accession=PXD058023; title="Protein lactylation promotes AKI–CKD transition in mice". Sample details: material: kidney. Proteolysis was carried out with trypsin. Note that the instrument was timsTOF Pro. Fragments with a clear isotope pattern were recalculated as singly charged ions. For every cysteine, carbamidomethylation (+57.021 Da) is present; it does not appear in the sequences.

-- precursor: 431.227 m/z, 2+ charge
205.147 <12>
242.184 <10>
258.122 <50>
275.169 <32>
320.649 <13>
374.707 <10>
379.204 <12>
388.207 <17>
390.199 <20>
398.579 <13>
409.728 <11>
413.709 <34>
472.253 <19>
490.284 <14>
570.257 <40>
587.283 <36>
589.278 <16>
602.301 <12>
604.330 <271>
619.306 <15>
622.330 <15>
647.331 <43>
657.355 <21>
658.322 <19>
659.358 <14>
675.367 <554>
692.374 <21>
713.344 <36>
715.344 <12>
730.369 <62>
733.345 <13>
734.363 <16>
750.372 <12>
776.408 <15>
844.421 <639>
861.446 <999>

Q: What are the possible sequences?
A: WAK[hydroxyisobutyryl]DAGK [fairly high, 90%]

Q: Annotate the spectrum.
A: 861.446 is precursor | 675.367 is y6 | 604.330 is y5 | 258.122 is b2 | 570.257 is b4-NH3 | 587.283 is b4 | 275.169 is y3 | 657.355 is y6-H2O | 390.199 is y4 | 658.322 is b5 | 472.253 is b3 | 715.344 is b6